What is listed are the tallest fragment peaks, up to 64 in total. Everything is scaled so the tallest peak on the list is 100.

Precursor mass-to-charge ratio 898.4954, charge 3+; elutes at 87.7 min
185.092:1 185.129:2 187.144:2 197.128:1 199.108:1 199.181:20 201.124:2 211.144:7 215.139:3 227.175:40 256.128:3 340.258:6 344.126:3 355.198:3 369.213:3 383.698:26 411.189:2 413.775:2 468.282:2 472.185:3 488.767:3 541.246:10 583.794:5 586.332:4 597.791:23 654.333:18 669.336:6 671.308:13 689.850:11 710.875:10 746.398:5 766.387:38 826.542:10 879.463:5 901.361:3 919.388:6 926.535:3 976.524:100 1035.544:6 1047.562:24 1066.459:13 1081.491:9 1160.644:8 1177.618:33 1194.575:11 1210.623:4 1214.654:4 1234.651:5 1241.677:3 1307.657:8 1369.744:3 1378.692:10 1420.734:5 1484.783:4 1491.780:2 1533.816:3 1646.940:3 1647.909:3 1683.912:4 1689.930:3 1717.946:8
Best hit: LLLPGTGSRDPPSELLAPLPPYFSR
ID confidence: 0.90
Neutral mass: 2692.464 Da
Order not fixed by the main ion series: P4-D10, P11-E14, P21-R25
Fragment annotation: 185.09 int PS | 199.18 a2 | 211.14 int LP | 227.18 b2 | 256.13 int PGT | 340.26 b3 | 369.21 int LPGT | 383.70 y6^2 | 411.19 int PPSE | 488.77 y8^2 | 669.34 y5 | 710.88 b14^2 | 766.39 y6 | 879.46 y7 | 976.52 y8 | 1047.56 y9 | 1160.64 y10 | 1177.62 y22^2 | 1420.73 b14 | 1533.82 b15 | 1683.91 y15 | 1717.95 b17
Likely also present: ALDRCSEGSFLLTTFPRPVTVEPMDQLDDEEGLPEKLVIK/5 at m/z 898.46, with 185.13 b2 | 826.54 y7 | 919.39 b9 | 1066.46 b10 | 1484.78 y13

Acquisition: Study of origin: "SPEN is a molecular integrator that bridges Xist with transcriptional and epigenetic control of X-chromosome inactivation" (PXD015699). The sample is from Mus musculus. Sample details: material: nuclear extract; extract: GFP-trap immunoprecipitate. Enzymatic digestion was performed using trypsin. Which instrument and fragmentation? Q Exactive HF-X and HCD.